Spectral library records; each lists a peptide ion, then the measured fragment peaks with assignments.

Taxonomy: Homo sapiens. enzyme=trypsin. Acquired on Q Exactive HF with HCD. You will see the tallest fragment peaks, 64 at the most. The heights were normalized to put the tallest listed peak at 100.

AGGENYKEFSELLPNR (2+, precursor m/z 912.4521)
  (386.2144 100) = y3
  (1104.5698 82) = y9
  (975.5275 57) = y8
  (1232.6622 50) = y10
  (828.4592 46) = y7
  (175.1193 36) = y1
  (129.1023 31)
  (499.2976 29) = y4
  (1395.7252 23) = y11
  (612.3829 23) = y5
  (903.9437 22) = precursor-NH3++
  (592.2363 20) = b6
  (547.2126 20)
  (849.3737 18) = b8
  (369.1870 18) = y3-NH3
  (219.2949 17)
  (903.4438 17) = precursor-H2O++
  (989.5759 15)
  (429.1723 14) = b5
  (831.3642 13) = b8-H2O
  (412.1459 13) = b5-NH3
  (741.4233 12) = y6
  (186.0872 12) = b3
  (187.0711 11) = internal GE
  (1086.5582 11) = y9-H2O
  (136.0755 11) = immonium Y
  (895.4305 10)
  (1438.6807 10) = b13
  (244.0930 10) = internal EN
  (272.1709 10)
  (755.3892 9) = y12++
  (394.1357 9)
  (301.1136 8) = internal GEN
  (250.1188 8) = internal NY-CO
  (877.4334 8)
  (848.4080 8)
  (564.2400 8) = a6
  (292.1655 7) = internal YK
  (996.4388 7) = b9
  (433.1696 7)
  (720.3302 7) = b7
  (315.1296 7) = b4
  (278.1129 7) = internal NY
  (700.3975 6)
  (1510.7716 6) = y12 isotope
  (120.0810 6) = immonium F
  (1224.9561 6)
  (832.3445 6) = b8-NH3
  (839.9056 6) = y14-NH3++
  (358.1359 6) = internal GGEN
  (894.9463 6)
  (101.0712 6) = a2
  (187.1444 6)
  (847.4529 6)
  (181.0605 6)
  (1509.7720 6) = y12
  (1262.0942 6)
  (110.0713 5)
  (743.4333 5)
  (1325.5990 5) = b12
  (1234.6521 5)
  (141.1025 5)
  (215.1393 5)
  (158.0925 5) = a3
How sure: near certain, 99%

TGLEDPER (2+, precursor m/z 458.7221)
  (401.2137 100) = y3
  (219.5720 46)
  (645.2838 46) = y5
  (175.1186 40) = y1
  (120.0808 36)
  (166.0857 31)
  (159.0763 24) = b2
  (815.3880 23) = y7
  (516.2404 22) = y4
  (129.1021 20)
  (143.1177 16)
  (500.2448 16)
  (131.0814 15) = a2
  (662.2873 14)
  (545.3400 14)
  (110.0715 14)
  (147.1129 13)
  (758.3621 13) = y6
  (130.0861 13)
  (703.4099 13)
  (171.1129 12)
  (303.7906 11)
  (432.2549 11)
  (599.3134 11)
  (136.0754 10)
  (101.0712 10)
  (172.0966 10)
  (169.0969 9)
  (171.0773 9)
  (159.1128 9)
  (102.0553 9) = immonium E
  (449.7551 9)
  (817.4434 9)
  (201.1229 9)
  (129.0659 8)
  (361.2211 8)
  (288.1901 8)
  (204.1337 8)
  (282.0778 8)
  (272.1602 8) = b3
  (179.8404 7)
  (116.1999 7)
  (486.1906 7)
  (158.0920 7) = y1-NH3
  (137.1844 7)
  (112.9948 7)
  (112.7367 6)
How sure: near certain, 99%

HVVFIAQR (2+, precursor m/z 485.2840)
  (733.4354 100) = y6
  (209.1394 98) = a2
  (110.0714 91) = immonium H
  (288.2025 86)
  (487.8782 70)
  (175.1187 58) = y1
  (467.8883 55)
  (237.1342 52) = b2
  (129.1023 43)
  (207.1125 36)
  (832.5033 33) = y7
  (322.1870 30)
  (183.1126 29)
  (254.1491 27)
  (500.2822 26)
  (634.3658 26) = y5
  (743.3661 25)
  (147.1127 25)
  (155.0813 25)
  (200.1391 23)
  (311.1698 21)
  (468.2933 20)
  (120.0809 18) = immonium F
  (130.0863 18)
  (410.2380 17)
  (136.0757 17)
  (182.1284 17)
  (737.3540 17)
  (382.2444 16)
  (469.8677 14)
  (138.0661 13)
  (442.2758 13)
  (665.2872 12)
  (244.0926 12)
  (226.1546 11)
  (318.1911 11) = b3-H2O
  (158.0922 11) = y1-NH3
  (476.7470 11)
  (244.1651 10)
  (226.0812 10)
  (175.1079 10)
  (164.1183 9)
  (210.1232 9)
  (172.1082 8)
  (102.0553 8)
  (325.1494 8)
  (705.3541 8)
  (255.1443 8)
  (112.0870 8) = immonium R-NH3
  (211.1074 7)
  (272.1715 7)
  (101.0713 7) = immonium Q
  (129.0658 7)
  (336.2029 7) = b3
  (453.2092 7)
  (286.1502 7) = y2-NH3
  (157.0968 7)
  (197.1283 6)
  (200.1030 6)
  (115.0867 6)
  (216.0967 6)
  (487.2969 6) = y4
  (769.3527 6)
  (442.7169 6)
How sure: near certain, 99%

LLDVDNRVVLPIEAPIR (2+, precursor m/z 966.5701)
  (688.9228 100) = y12++
  (795.9697 74) = y14++
  (456.2928 61) = y4
  (175.1192 34) = y1
  (1476.8418 31) = b13
  (795.4718 24) = y7
  (368.2293 20) = y3-NH3
  (131.0857 17)
  (107.4496 16)
  (129.1024 16)
  (107.3940 15)
  (1106.6946 15) = y10
  (120.0810 13)
  (958.0598 13) = precursor-NH3++
  (136.0759 12)
  (1547.8733 11) = b14
  (123.0807 11)
  (107.0495 10)
  (117.0702 10)
  (1137.6699 10) = b10
  (908.5569 10) = y8
  (105.0701 10)
  (149.0961 10)
  (1007.6321 10) = y9
  (107.4543 10)
  (107.3986 9)
  (227.1757 8) = b2
  (177.0911 8)
  (145.1013 8)
  (147.0806 8)
  (193.1226 8)
  (133.1014 8)
  (826.4432 8) = b7
  (853.9860 8)
  (107.0859 7)
  (385.2564 7) = y3
  (119.0859 7)
  (211.1455 7) = internal LP
  (199.1806 7) = a2
  (219.3289 7)
  (175.1116 7)
  (179.1068 7)
  (219.1381 7)
  (342.2023 6) = b3
  (125.0598 6)
  (183.1495 6) = internal LP-CO
  (369.2279 6)
  (129.0699 6)
  (151.0755 6)
  (107.5055 6)
  (957.5633 6) = precursor-H2O++
  (121.1015 6)
  (135.0806 6)
  (143.0856 6)
  (157.1013 6)
  (143.0706 6)
  (288.2027 6) = y2
  (110.0717 6)
  (191.1066 6)
  (161.0963 5)
  (859.7617 5)
  (205.1228 5)
  (109.0652 5)
  (241.7605 5)
How sure: near certain, 99%